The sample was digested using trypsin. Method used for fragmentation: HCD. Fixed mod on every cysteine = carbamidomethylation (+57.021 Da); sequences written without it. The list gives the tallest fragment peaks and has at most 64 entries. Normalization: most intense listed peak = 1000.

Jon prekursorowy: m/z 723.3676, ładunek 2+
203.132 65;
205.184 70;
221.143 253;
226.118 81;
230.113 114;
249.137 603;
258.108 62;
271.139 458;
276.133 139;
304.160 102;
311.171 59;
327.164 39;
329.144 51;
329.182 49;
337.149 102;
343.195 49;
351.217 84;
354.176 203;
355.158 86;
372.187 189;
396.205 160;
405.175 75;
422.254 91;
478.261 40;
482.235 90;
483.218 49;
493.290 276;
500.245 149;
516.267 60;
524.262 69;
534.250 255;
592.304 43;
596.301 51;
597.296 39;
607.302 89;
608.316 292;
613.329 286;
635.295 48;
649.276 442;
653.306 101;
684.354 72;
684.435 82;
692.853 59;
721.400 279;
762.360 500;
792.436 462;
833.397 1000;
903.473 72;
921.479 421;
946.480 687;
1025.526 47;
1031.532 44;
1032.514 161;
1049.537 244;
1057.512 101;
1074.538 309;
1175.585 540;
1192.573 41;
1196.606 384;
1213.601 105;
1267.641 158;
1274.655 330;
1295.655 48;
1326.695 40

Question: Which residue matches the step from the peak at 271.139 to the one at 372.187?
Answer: The residue mass of threonine (T) is 101.048, which matches the gap of 101.048.

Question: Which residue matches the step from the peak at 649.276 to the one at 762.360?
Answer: The distance between the peaks is 113.084, which fits the residue mass of leucine or isoleucine (L/I), 113.084.

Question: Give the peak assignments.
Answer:
* 304.16 = y2 +ER
* 534.25 = y4 +TE
* 649.28 = y5 +D
* 762.36 = y6 +I
* 833.40 = y7 +A
* 946.48 = y8 +L
* 1074.54 = y9 +Q
* 1175.59 = y10 +T
* 1274.66 = y11 +V
* 271.14 = b2 +[Carbamyl]-QV
* 372.19 = b3 +T
* 500.25 = b4 +Q
* 613.33 = b5 +L
* 1057.51 = y9-NH3
* 354.18 = b3-H2O
* 355.16 = b3-NH3
* 482.24 = b4-H2O
* 483.22 = b4-NH3
* 596.30 = b5-NH3
* 230.11 = internal TQ
* 311.17 = internal VTQ-H2O
* 329.18 = internal VTQ
* 343.20 = internal TQL

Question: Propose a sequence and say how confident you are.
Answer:
* [Carbamyl]-QVTQLAIDTEER: very strong, 99%

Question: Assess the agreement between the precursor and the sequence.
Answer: The error is +3.4 ppm relative to the theoretical m/z of 723.3652.

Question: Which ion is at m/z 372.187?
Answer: m/z 372.187 corresponds to b3, i.e. the first 3 residues (QVT), charge 1+.

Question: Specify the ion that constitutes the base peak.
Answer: The ion observed at m/z 833.397 is y7. It represents the last 7 residues (AIDTEER), charge 1+.

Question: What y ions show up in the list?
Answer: y2, y4, y5, y6, y7, y8, y9, y10 and y11.